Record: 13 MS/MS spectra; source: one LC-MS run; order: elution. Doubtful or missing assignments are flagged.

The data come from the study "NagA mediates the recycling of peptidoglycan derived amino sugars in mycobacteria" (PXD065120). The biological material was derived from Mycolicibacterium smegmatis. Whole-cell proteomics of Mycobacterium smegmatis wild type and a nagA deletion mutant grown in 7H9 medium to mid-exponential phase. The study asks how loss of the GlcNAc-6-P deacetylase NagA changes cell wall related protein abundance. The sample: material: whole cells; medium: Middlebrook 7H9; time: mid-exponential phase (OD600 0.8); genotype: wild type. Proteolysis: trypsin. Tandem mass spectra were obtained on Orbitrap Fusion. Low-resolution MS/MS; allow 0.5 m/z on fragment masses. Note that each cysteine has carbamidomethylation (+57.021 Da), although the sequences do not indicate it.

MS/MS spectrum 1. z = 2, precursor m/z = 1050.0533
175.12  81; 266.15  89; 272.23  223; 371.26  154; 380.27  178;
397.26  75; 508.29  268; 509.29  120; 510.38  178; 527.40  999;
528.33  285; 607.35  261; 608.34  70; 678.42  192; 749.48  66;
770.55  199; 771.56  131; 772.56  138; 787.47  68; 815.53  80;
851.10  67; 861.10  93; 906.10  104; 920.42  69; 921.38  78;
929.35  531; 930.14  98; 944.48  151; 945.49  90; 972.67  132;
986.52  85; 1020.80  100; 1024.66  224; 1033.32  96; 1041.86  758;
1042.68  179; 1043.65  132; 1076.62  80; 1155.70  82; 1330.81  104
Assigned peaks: y1 (175.12), y2 (272.23), b3 (380.27), b4 (508.29), b4 isotope (509.29), y4-NH3 (510.38), y4 (527.40), y4 isotope (528.33), b5 (607.35), b5 isotope (608.34), b6 (678.42), b7 (815.53), y16++ (929.35), b8 (944.48), b8 isotope (945.49), y10 (1155.70)
Proposed peptides:
1. IEHQVAHEVVSEVDVRPR	high, 99%
Modified residues: none
Molecular formula: C90H147N29O29
Mass error: +0.0 ppm
Share of listed intensity explained: 53%
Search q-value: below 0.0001

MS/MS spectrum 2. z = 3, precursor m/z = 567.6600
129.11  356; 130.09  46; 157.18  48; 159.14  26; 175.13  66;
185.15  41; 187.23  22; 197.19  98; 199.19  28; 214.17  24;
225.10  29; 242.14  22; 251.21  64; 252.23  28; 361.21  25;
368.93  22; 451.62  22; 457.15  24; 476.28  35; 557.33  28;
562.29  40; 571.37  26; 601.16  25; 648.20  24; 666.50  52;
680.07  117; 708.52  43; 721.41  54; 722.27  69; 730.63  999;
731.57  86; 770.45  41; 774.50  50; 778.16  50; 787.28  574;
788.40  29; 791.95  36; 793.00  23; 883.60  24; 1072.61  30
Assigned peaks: y1-H2O (157.18), y1 (175.13), a2 (214.17), b2-NH3 (225.10), b2 (242.14), y4 (476.28), y5-H2O (571.37), y13++ (680.07), y14++ (730.63), y8 (774.50), y15++ (787.28)
Proposed peptides:
1. KITGLREEGGALTLSR	fairly high, 90%
Modified residues: none
Molecular formula: C72H129N23O24
Mass error: +0.1 ppm
Share of listed intensity explained: 58%
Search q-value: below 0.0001

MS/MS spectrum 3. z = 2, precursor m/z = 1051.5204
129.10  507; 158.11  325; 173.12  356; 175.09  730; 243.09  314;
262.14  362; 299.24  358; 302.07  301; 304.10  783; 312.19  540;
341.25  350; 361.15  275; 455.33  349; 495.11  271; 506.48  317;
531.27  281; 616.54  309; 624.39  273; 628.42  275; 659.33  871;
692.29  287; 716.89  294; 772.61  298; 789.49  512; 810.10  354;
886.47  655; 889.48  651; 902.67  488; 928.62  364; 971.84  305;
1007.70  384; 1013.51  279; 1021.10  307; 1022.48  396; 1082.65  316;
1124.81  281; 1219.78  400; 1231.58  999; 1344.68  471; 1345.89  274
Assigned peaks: y1-NH3 (158.11), b2 (173.12), y1 (175.09), b3 (304.10), y2 (312.19), b5 (531.27), y10++ (616.54), b6-NH3 (628.42), y5 (659.33), y6 (772.61), y7 (886.47), y10 (1231.58), y11 (1344.68)
Proposed peptides:
1. TAMVQNLLTEDNLPSYHR	high, 99%
Modified residues: none
Molecular formula: C90H144N26O30S
Mass error: +0.0 ppm
Share of listed intensity explained: 42%
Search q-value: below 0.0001

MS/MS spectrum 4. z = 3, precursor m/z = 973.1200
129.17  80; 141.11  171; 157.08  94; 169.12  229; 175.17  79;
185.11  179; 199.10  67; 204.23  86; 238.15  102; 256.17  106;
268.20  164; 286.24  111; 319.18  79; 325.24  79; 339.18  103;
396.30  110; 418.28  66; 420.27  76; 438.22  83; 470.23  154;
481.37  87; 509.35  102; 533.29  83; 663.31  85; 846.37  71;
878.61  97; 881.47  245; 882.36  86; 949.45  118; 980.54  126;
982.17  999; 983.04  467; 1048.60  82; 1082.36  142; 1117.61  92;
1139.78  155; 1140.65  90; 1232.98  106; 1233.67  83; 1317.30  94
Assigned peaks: y1-H2O or a2 (157.08), y1 (175.17), b2 (185.11), b3-H2O (268.20), b3 (286.24), y4 (420.27), y6 (663.31), y15++ (846.37), y8 (881.47), y8 isotope (882.36), y9 (980.54), y18++ (982.17), y20++ (1082.36), y10 (1117.61), y21++ or b12 (1139.78), y23++ (1232.98)
Proposed peptides:
1. LATPASVDSIPSSAMQEDHVSMGWSSAR	fairly high, 90%
Modified residues: none
Molecular formula: C122H193N35O44S2
Mass error: -0.0 ppm
Share of listed intensity explained: 50%
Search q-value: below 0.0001

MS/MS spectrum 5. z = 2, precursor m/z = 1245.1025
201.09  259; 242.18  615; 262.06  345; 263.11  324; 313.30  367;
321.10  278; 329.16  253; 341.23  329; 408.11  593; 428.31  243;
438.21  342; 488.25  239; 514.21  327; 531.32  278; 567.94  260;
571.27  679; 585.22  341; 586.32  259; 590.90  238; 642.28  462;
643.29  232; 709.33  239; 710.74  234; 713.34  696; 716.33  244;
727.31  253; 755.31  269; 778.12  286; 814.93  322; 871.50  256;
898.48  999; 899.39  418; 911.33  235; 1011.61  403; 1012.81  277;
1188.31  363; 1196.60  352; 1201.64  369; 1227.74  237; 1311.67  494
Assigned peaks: b3 (242.18), y3 (321.10), b4 (341.23), y4 (408.11), b5-NH3 (438.21), y5 (571.27), b6-NH3 (585.22), y6 (642.28), y6 isotope (643.29), y7 (713.34), b9-H2O (871.50), y9 (898.48), y9 isotope (899.39), y10 (1011.61), y12 (1196.60), y13 (1311.67)
Proposed peptides:
1. GAIVNM[Oxidation]TSVAAFDGQIGQAAYSSSK	fairly high, 90%
Modified residues: oxidation on M6
Molecular formula: C106H169N29O38S
Mass error: +0.0 ppm
Share of listed intensity explained: 53%
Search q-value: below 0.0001

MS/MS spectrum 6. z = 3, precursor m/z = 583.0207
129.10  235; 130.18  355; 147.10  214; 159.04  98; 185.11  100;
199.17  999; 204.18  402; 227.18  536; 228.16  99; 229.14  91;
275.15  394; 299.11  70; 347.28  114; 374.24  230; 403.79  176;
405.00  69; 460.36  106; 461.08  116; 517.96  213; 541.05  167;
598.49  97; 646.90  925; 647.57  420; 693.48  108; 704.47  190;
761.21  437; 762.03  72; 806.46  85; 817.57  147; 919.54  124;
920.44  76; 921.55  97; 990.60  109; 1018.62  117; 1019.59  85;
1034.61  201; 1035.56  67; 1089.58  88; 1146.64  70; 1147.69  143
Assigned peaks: y1-H2O (129.10), y1 (147.10), a2 (199.17), y2 (204.18), b2 (227.18), y3 (275.15), y4 (374.24), b8++ (461.08), y10++ (541.05), y11++ (598.49), y12++ (646.90), y13++ (704.47), y14++ (761.21), b7-NH3 (806.46), y15++ (817.57), b10 (1147.69)
Proposed peptides:
1. LLLDPDRPVQLIVAGK	high, 99%
Modified residues: none
Molecular formula: C80H139N21O22
Mass error: -0.0 ppm
Share of listed intensity explained: 63%
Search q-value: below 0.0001

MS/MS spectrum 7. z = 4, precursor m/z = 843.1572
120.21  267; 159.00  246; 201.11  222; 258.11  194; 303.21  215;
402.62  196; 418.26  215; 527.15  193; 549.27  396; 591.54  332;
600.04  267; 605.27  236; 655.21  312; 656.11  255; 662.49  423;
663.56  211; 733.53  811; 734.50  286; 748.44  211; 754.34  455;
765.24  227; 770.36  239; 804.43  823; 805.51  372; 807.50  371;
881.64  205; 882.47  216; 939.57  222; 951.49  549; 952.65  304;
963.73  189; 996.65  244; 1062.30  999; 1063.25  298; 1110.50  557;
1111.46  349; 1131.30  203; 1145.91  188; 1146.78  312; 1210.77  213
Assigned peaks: imm. F (120.21), imm. W (159.00), a2 (201.11), y2 (303.21), y3 (418.26), y4 (549.27), y10++ (605.27), y5 (662.49), y5 isotope (663.56), y6 (733.53), y6 isotope (734.50), y19+++ (754.34), y7 (804.43), y7 isotope (805.51), b15++ (939.57), y8 (951.49), y8 isotope (952.65), y16++ (963.73), b9 (1110.50), b9 isotope (1111.46), b19++ (1145.91)
Proposed peptides:
1. IDWHTDLNDPHVRDYINGEQFAALMDRK	fairly high, 90%
Modified residues: none
Molecular formula: C148H221N43O46S
Mass error: +0.0 ppm
Share of listed intensity explained: 58%
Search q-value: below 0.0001

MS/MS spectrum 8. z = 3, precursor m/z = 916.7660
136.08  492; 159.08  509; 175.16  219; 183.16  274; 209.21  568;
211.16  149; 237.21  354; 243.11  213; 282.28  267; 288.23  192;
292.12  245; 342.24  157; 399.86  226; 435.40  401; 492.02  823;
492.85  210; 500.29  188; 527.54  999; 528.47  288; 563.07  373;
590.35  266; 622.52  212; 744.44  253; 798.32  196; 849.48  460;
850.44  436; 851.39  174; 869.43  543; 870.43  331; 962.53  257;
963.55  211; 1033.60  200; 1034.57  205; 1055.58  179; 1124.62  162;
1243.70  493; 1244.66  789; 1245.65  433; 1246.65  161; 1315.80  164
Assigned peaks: imm. Y (136.08), imm. W (159.08), y1 (175.16), a2 (209.21), b2 (237.21), y10 (1055.58)
Proposed peptides:
1. HVEAIDAYWVTAAEHGMNASTFTAR	low, 60%
2. another sequence or form	low, 40%

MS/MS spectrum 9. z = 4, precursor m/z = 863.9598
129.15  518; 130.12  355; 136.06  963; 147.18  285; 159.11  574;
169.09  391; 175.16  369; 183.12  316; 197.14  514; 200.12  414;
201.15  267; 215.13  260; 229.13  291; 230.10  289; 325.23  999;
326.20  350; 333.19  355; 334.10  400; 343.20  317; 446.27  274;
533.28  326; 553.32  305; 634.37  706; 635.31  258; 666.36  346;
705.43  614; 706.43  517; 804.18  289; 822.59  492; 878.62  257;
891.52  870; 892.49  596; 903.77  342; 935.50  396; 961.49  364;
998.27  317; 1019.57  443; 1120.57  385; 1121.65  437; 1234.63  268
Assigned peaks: imm. Y (136.06), imm. W (159.11), y1 (175.16), y3 (333.19), y4 (446.27), y5 (533.28), y6 (634.37), y6 isotope (635.31), y7 (705.43), y8 (891.52), y8 isotope (892.49), y9 (1019.57), y10 (1120.57)
Proposed peptides:
1. STYPVQPSDTVLVHAGAGGVGLILTQWATSLGTR	fairly high, 90%
Modified residues: none
Molecular formula: C154H246N42O48
Mass error: +0.0 ppm
Share of listed intensity explained: 40%
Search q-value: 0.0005

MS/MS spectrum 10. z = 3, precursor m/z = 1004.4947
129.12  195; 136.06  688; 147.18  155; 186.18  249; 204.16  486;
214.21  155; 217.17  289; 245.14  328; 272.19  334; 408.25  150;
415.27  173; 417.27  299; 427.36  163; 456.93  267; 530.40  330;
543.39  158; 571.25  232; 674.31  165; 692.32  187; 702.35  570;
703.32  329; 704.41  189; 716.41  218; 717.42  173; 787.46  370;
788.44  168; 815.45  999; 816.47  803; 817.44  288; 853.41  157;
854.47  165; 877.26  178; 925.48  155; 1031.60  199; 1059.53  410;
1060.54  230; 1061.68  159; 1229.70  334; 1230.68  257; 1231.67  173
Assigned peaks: a1 or y1-H2O (129.12), imm. Y (136.06), y1 (147.18), y2-H2O (186.18), y2 (204.16), b2 (272.19), b7++ (408.25), y4 (417.27), y7++ (427.36), b8++ (456.93), y5 (530.40), a5 (543.39), b5 (571.25), a6 (674.31), b6 (702.35), b6 isotope (703.32), y6 (716.41), a7 (787.46), b7 (815.45), y7 (853.41), a9 (1031.60), b9 (1059.53), b9 isotope (1060.54), b11 (1229.70), b11 isotope (1230.68)
Proposed peptides:
1. RDPMAMLPFLGYNVGDYFAHWINVGK	high, 99%
Modified residues: none
Molecular formula: C141H203N35O35S2
Mass error: +0.0 ppm
Share of listed intensity explained: 69%
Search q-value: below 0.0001

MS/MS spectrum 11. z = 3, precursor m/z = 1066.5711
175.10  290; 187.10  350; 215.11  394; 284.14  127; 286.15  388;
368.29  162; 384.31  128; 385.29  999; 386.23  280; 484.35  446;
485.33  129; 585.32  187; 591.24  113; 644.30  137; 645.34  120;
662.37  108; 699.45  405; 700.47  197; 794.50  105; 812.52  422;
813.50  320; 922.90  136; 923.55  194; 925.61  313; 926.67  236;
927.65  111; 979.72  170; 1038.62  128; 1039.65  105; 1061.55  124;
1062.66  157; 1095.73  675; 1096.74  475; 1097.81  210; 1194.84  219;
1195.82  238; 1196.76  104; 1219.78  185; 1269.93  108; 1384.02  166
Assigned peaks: y1 (175.10), a2 (187.10), b2 (215.11), b3 (286.15), y3-NH3 (368.29), y3 (385.29), y3 isotope (386.23), y4 (484.35), y4 isotope (485.33), y5 (585.32), b6 (591.24), b7-H2O (644.30), b7 (662.37), y6 (699.45), y6 isotope (700.47), y7-H2O (794.50), y7 (812.52), y28+++ (922.90), y8 (925.61), y8 isotope (926.67), y9 (1038.62), y9 isotope (1039.65), b11 (1061.55), y10 (1095.73), y10 isotope (1096.74), y11 (1194.84)
Proposed peptides:
1. DVAFGTAVSGRPADLAGAESMVGLLINTVPIR	high, 99%
Modified residues: none
Molecular formula: C140H233N39O44S
Mass error: +0.0 ppm
Share of listed intensity explained: 76%
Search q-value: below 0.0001

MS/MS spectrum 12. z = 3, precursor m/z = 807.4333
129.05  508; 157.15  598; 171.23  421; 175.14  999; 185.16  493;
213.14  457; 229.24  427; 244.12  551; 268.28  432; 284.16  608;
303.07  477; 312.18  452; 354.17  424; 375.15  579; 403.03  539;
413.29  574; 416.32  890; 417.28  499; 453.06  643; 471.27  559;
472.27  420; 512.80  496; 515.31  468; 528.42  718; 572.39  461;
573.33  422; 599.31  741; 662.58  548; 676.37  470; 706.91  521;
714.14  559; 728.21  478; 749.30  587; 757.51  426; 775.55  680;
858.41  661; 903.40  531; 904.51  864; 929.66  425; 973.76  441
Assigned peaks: y1-H2O (157.15), y1 (175.14), y3 (416.32), y4 (515.31), y5 (662.58), b6 (676.37), y6-H2O (757.51), y6 (775.55), b8 (904.51)
Proposed peptides:
1. STLDKMLDAALGATEQLFVLQR	fairly high, 90%
Modified residues: none
Molecular formula: C106H178N28O34S
Mass error: -0.0 ppm
Share of listed intensity explained: 27%
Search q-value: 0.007

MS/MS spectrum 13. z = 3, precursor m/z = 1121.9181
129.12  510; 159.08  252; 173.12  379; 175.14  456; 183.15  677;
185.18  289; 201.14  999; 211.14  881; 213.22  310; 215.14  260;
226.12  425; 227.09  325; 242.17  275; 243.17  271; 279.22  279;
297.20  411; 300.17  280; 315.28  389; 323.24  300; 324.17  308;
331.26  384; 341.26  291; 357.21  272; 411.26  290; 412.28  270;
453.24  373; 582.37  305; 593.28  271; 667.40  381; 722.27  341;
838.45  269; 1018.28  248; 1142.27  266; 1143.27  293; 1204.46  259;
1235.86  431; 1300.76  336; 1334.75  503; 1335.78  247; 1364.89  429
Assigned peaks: y1-H2O (129.12), imm. W (159.08), a2 (173.12), b2-H2O (183.15), b2 (201.14), y2-H2O (242.17), y5++ (297.20), y3 (331.26), b4 (411.26), y5 (593.28), y12++ (667.40), y6 (722.27), y20++ (1142.27)
Proposed peptides:
1. AELPLIEEWFEFVGEKLPTGLKDEFDALK	fairly high, 90%
Modified residues: none
Molecular formula: C159H239N33O47
Mass error: -0.0 ppm
Share of listed intensity explained: 37%
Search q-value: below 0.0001